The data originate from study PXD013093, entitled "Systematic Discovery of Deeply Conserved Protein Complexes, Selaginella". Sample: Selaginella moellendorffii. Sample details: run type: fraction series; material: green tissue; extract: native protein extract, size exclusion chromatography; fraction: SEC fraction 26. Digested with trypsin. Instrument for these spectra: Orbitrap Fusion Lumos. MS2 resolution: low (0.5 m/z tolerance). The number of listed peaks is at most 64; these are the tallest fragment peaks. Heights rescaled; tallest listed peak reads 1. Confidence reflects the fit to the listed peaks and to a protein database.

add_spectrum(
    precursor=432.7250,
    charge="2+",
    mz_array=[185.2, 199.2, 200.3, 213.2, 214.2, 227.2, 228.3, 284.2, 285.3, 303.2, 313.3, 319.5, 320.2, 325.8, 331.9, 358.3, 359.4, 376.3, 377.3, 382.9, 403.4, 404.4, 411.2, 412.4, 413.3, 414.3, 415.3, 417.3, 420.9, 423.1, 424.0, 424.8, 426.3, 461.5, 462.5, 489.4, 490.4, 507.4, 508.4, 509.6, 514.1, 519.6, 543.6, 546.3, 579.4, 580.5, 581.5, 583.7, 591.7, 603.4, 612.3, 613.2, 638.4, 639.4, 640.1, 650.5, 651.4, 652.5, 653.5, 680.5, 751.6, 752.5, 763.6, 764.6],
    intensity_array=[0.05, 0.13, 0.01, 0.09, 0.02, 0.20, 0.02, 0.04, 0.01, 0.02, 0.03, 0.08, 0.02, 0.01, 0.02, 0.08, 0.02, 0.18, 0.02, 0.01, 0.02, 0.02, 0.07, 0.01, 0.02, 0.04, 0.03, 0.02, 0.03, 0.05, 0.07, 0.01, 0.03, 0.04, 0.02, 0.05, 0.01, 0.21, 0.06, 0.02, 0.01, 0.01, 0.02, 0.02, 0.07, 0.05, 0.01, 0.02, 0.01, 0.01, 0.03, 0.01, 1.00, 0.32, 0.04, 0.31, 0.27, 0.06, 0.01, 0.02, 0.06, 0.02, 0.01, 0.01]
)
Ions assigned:
- 376.3: y(4)
- 507.4: y(5) +M
- 638.4: y(6) +M
- 751.6: y(7) +L
- 227.2: b(2) +IL
- 546.3: b(5) +MMG
- 199.2: a(2)
- 319.5: y(6)++ or y(3)
- 424.0: p-H2O++
- 377.3: y(4) isotope
- 508.4: y(5) isotope
- 639.4: y(6) isotope
- 752.5: y(7) isotope
Top candidate: ILMMGGSR
Confidence: 99%
Formula: C35H65N11O10S2
Monoisotopic mass: 863.4357 Da
Backbone bonds with an ion: 5 of 7
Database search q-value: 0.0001
Measured neutral mass: 863.435 Da